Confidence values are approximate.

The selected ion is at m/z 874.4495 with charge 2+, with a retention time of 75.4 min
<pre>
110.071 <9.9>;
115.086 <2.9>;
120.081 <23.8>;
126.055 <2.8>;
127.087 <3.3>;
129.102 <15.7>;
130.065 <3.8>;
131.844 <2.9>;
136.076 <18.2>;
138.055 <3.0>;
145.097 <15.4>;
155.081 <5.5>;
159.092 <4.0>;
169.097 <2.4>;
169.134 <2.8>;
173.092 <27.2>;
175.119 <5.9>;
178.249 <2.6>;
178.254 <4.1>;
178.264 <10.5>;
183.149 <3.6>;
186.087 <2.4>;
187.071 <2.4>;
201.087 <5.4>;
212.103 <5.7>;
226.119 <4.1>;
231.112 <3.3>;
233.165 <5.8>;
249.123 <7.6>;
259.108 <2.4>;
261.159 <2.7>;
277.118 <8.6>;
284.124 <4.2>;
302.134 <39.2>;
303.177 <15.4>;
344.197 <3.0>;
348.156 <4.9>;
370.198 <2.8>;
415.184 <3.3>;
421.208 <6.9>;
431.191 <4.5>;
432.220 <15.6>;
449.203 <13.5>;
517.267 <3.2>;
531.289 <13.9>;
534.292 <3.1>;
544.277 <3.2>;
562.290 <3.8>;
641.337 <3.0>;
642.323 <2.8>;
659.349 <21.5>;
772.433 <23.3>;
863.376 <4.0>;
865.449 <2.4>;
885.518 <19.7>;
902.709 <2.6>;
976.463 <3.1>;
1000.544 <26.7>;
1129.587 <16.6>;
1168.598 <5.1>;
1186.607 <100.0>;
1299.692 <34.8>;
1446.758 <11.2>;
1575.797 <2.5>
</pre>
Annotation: 1186.607 y10, 302.134 b3, 1299.692 y11, 173.092 b2, 1000.544 y8, 120.081 imm. F, 772.433 y6, 659.349 y5, 885.518 y7, 1129.587 y9, 432.220 y3, 145.097 a2, 303.177 y2, 531.289 y4, 449.203 b4, 1446.758 y12, 277.118 internal EF, 249.123 internal EF-CO, 421.208 a4, 175.119 y1, 233.165 internal FL-CO, 155.081 b2-H2O, 201.087 internal AE, 1168.598 y10-H2O, 348.156 internal AEF, 431.191 b4-H2O, 284.124 b3-H2O, 863.376 b8, 562.290 b5, 415.184 internal LGED, 544.277 b5-H2O, 534.292 a5, 976.463 b9, 641.337 y5-H2O, 642.323 y5-NH3, 261.159 internal FL, 1575.797 y13, 187.071 internal GE, 865.449 p-H2O^2+, 259.108 internal EF-H2O
Call: TAEFLGEDLLQVEQR
Certainty: high, 99%
PTMs: none
Chemical formula: C76H122N20O27
Theoretical neutral mass: 1746.8788 Da
Precursor mass error: +3.2 ppm
Bonds covered: 13 of 14
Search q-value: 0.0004
Protein match: SH3 domain-binding protein 1 (SH3BP1, Q9Y3L3)
Position in protein: 24-38
Precursor neutral mass: 1746.884 Da

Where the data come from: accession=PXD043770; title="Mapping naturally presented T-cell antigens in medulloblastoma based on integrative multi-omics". Source species: Homo sapiens. Experimental condition: material: brain tumor tissue; clinical group: medulloblastoma; extract: HLA class II immunoprecipitation (Tü39 and L243). No protease was added before measurement. The instrument was Orbitrap Fusion Lumos, and the fragmentation method was HCD.